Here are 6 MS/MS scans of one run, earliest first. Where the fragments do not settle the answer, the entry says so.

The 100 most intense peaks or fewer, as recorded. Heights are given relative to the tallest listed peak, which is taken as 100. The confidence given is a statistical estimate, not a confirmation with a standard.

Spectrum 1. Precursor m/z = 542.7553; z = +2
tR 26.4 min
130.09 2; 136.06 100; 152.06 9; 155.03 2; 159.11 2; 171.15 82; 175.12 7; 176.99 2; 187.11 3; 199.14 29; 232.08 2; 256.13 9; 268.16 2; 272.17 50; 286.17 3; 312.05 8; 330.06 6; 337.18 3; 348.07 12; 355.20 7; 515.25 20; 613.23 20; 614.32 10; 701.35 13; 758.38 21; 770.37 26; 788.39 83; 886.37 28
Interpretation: VVSSVSSS[Phospho]PR
Assignment confidence: 80%
Also possible: VVSSVS[Phospho]SSPR (10%); VVSSVSS[Phospho]SPR (5%)
Positional isomers that this scan does not fully resolve.
From protein: Lysine-specific demethylase 5A (KDM5A, P29375)
Identified fragments for the leading candidate:
y1 175.12
y2 272.17
y5 613.23
y8 886.37
b2 199.14
b3 286.17
y5-H3PO4 515.25
y6-H3PO4 614.32
y7-H3PO4 701.35
y8-H3PO4 788.39
b3-H2O 268.16
b4-H2O 355.20
a2 171.15
internal VS-CO 159.11
internal VS 187.11

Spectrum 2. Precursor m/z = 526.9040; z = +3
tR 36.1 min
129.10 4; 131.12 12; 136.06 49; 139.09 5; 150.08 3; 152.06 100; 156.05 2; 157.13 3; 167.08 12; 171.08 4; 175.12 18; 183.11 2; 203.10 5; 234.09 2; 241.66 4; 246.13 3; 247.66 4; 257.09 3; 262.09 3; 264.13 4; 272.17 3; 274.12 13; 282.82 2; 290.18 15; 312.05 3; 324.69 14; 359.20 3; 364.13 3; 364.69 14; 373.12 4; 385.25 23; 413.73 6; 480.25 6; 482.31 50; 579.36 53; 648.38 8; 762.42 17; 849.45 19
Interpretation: IC[Carbamidomethyl]TEQSNS[Phospho]PPPIR
Assignment confidence: 99%
From protein: Tyrosine-protein phosphatase non-receptor type 14 (PTPN14, Q15678)
Order taken from the database: I1-C2, T3-S8, P11-I12
Identified fragments:
y1 175.12
y3 385.25
y4 482.31
y4^2 241.66
y5 579.36
y5^2 290.18
b2 274.12
y6-H3PO4 648.38
y6-H3PO4^2 324.69
y7-H3PO4 762.42
y8-H3PO4 849.45
a2 246.13
internal C[Carbamidomethyl]T-CO 234.09
internal C[Carbamidomethyl]T 262.09

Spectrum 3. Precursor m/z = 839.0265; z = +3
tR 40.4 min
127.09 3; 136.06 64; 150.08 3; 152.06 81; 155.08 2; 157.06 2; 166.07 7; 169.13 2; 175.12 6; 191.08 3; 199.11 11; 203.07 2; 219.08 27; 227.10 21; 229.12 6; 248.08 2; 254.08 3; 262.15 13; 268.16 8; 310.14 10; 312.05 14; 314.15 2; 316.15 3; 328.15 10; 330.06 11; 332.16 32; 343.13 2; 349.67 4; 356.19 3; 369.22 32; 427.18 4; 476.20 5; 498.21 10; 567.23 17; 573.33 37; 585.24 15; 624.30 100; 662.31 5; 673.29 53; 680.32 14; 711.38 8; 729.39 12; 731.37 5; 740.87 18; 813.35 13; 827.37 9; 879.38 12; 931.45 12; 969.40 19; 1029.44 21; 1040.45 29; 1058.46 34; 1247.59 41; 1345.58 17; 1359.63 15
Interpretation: HTGMASIDSSAPETTSDSS[Phospho]PTLSR
Assignment confidence: 70%
Also possible: HTGMASIDSSAPETTSDS[Phospho]SPTLSR (15%)
Positional isomers that this scan does not fully resolve.
From protein: Zinc finger SWIM domain-containing protein 8 (ZSWIM8, A7E2V4)
Identified fragments for the leading candidate:
y1 175.12
y2 262.15
y5 573.33
y7 827.37
b4 427.18
b5 498.21
b6 585.24
b7^2 349.67
b8 813.35
b11 1058.46
y7-H3PO4 729.39
y9-H3PO4 931.45
y13-H3PO4 1359.63
b6-H2O 567.23
b7-H2O 680.32
b10-H2O 969.40
b11-H2O 1040.45
internal PET-H2O 310.14
internal SID 316.15
internal PET 328.15

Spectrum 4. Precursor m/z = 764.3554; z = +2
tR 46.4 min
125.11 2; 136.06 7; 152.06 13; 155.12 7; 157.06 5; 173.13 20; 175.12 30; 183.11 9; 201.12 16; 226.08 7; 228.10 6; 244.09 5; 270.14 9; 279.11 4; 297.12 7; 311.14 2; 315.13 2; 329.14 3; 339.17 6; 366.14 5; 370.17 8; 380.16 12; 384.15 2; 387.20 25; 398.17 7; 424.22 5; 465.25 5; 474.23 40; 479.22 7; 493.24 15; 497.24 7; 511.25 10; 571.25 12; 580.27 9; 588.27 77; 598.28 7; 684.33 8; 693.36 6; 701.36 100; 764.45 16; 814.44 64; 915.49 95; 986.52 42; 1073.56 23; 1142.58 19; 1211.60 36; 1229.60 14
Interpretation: LSSS[Phospho]SATLLNSPDR
Assignment confidence: 65%
Also possible: LSS[Phospho]SSATLLNSPDR (30%)
Positional isomers that this scan does not fully resolve.
From protein: Ensconsin (MAP7, Q14244)
Identified fragments for the leading candidate:
y1 175.12
y3 387.20
y4 474.23
y5 588.27
y6 701.36
y7 814.44
y8 915.49
y9 986.52
y10 1073.56
b2 201.12
y3-NH3 370.17
y5-NH3 571.25
y6-NH3 684.33
y11-H3PO4 1142.58
y12-H3PO4 1229.60
b2-H2O 183.11
b3-H2O 270.14
a2 173.13

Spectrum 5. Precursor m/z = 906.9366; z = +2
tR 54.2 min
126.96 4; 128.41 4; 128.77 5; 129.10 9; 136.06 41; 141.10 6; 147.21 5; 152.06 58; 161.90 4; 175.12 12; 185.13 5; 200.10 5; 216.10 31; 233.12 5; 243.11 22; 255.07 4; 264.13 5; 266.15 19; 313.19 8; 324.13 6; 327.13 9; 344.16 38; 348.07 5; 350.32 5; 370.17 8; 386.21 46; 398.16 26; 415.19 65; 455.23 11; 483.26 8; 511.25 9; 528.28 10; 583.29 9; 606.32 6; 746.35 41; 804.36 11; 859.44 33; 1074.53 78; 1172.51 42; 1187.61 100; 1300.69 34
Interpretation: TNQAILSQLYQS[Phospho]PNR
Assignment confidence: 99%
From protein: ELAV-like protein 2 (ELAVL2, Q12926)
Order taken from the database: T1-N2, S7-S12, P13-N14
Identified fragments:
y1 175.12
y3 386.21
y9 1172.51
b2 216.10
b3 344.16
b4 415.19
b5 528.28
y4-H3PO4 455.23
y5-H3PO4 583.29
y6-H3PO4 746.35
y7-H3PO4 859.44
y9-H3PO4 1074.53
y10-H3PO4 1187.61
y11-H3PO4 1300.69
b3-NH3 327.13
b4-NH3 398.16
b5-NH3 511.25
internal AI 185.13
internal QA 200.10
internal NQ 243.11
internal QAI 313.19

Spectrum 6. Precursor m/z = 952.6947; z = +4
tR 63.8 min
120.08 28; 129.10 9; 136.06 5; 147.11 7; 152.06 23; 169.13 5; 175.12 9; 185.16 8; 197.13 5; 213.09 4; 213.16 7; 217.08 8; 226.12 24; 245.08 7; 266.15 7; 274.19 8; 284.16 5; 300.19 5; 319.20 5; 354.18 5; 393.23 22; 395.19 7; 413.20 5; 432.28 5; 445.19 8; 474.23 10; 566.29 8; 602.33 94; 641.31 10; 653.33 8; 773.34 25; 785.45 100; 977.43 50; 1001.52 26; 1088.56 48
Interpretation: no peptide assigned

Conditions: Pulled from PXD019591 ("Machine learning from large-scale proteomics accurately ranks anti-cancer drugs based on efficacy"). The biological material was derived from Homo sapiens. Conditions of this sample: material: cancer cell line. Protease used: trypsin. Instrument = Q Exactive Plus.